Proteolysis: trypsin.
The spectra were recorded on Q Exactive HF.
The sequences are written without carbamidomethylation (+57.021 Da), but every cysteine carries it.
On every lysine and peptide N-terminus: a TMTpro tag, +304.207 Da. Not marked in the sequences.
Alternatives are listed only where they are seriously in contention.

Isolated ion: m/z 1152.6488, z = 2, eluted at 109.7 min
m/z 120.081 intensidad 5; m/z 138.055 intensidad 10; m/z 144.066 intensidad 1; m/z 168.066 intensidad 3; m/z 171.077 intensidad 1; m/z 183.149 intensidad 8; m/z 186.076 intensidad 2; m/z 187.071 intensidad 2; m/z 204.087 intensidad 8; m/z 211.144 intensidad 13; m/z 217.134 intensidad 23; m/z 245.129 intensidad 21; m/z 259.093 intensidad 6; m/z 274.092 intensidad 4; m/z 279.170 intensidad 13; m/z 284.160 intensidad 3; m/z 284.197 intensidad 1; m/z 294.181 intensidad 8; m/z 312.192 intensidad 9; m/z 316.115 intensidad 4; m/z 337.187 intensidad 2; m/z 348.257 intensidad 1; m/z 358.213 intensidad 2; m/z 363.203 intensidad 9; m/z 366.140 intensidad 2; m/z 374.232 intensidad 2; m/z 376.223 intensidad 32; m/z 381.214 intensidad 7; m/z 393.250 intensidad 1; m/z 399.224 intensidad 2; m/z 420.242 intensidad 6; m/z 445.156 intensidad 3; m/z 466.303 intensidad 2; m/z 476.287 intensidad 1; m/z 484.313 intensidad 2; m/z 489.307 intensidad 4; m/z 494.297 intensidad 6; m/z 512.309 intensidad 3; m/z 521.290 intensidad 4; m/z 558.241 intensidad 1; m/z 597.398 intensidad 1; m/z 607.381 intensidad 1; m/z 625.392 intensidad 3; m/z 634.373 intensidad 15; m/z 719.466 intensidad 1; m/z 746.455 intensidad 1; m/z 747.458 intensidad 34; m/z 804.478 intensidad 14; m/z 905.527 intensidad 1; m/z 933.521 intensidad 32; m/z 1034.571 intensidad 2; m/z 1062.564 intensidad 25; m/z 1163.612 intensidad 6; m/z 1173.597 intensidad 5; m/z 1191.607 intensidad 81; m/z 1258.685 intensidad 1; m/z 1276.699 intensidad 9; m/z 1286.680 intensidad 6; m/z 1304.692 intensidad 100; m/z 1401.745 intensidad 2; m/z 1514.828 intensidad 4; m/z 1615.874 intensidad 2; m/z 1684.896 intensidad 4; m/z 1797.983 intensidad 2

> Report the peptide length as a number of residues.
Its length is 18 residues.

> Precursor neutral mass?
The m/z less the proton mass (1.00728), all multiplied by 2, is 2303.283 Da.

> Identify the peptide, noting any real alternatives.
DTLLGEEELPLTSLLPFL
Match confidence: 0.99
Not ruled out: none

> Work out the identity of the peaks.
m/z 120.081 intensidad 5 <imm F>; m/z 138.055 intensidad 10 <?>; m/z 144.066 intensidad 1 <?>; m/z 168.066 intensidad 3 <?>; m/z 171.077 intensidad 1 <?>; m/z 183.149 intensidad 8 <internal LP-CO>; m/z 186.076 intensidad 2 <?>; m/z 187.071 intensidad 2 <internal GE>; m/z 204.087 intensidad 8 <?>; m/z 211.144 intensidad 13 <internal LP>; m/z 217.134 intensidad 23 <internal PF-CO>; m/z 245.129 intensidad 21 <internal PF>; m/z 259.093 intensidad 6 <internal EE>; m/z 274.092 intensidad 4 <?>; m/z 279.170 intensidad 13 <y2>; m/z 284.160 intensidad 3 <?>; m/z 284.197 intensidad 1 <internal LLG>; m/z 294.181 intensidad 8 <internal PLT-H2O>; m/z 312.192 intensidad 9 <internal PLT>; m/z 316.115 intensidad 4 <internal GEE>; m/z 337.187 intensidad 2 <?>; m/z 348.257 intensidad 1 <?>; m/z 358.213 intensidad 2 <y3-H2O>; m/z 363.203 intensidad 9 <?>; m/z 366.140 intensidad 2 <?>; m/z 374.232 intensidad 2 <?>; m/z 376.223 intensidad 32 <y3>; m/z 381.214 intensidad 7 <?>; m/z 393.250 intensidad 1 <?>; m/z 399.224 intensidad 2 <internal PLTS>; m/z 420.242 intensidad 6 <b1>; m/z 445.156 intensidad 3 <internal GEEE>; m/z 466.303 intensidad 2 <?>; m/z 476.287 intensidad 1 <?>; m/z 484.313 intensidad 2 <?>; m/z 489.307 intensidad 4 <y4>; m/z 494.297 intensidad 6 <?>; m/z 512.309 intensidad 3 <internal PLTSL>; m/z 521.290 intensidad 4 <b2>; m/z 558.241 intensidad 1 <?>; m/z 597.398 intensidad 1 <?>; m/z 607.381 intensidad 1 <?>; m/z 625.392 intensidad 3 <internal PLTSLL>; m/z 634.373 intensidad 15 <b3>; m/z 719.466 intensidad 1 <a4>; m/z 746.455 intensidad 1 <?>; m/z 747.458 intensidad 34 <b4>; m/z 804.478 intensidad 14 <b5>; m/z 905.527 intensidad 1 <a6>; m/z 933.521 intensidad 32 <b6>; m/z 1034.571 intensidad 2 <a7>; m/z 1062.564 intensidad 25 <b7>; m/z 1163.612 intensidad 6 <a8>; m/z 1173.597 intensidad 5 <b8-H2O>; m/z 1191.607 intensidad 81 <b8>; m/z 1258.685 intensidad 1 <?>; m/z 1276.699 intensidad 9 <a9>; m/z 1286.680 intensidad 6 <b9-H2O>; m/z 1304.692 intensidad 100 <b9>; m/z 1401.745 intensidad 2 <b10>; m/z 1514.828 intensidad 4 <b11>; m/z 1615.874 intensidad 2 <b12>; m/z 1684.896 intensidad 4 <b13-H2O>; m/z 1797.983 intensidad 2 <b14-H2O>

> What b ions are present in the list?
b1, b2, b3, b4, b5, b6, b7, b8, b9, b10, b11 and b12.

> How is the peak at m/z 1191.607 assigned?
The peak at m/z 1191.607 is assigned to b8, which represents the first 8 residues (DTLLGEEE), charge 1+.

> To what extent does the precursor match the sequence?
theoretical_mz=1152.6491; error=-0.3 ppm.

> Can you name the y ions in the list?
y2, y3 and y4.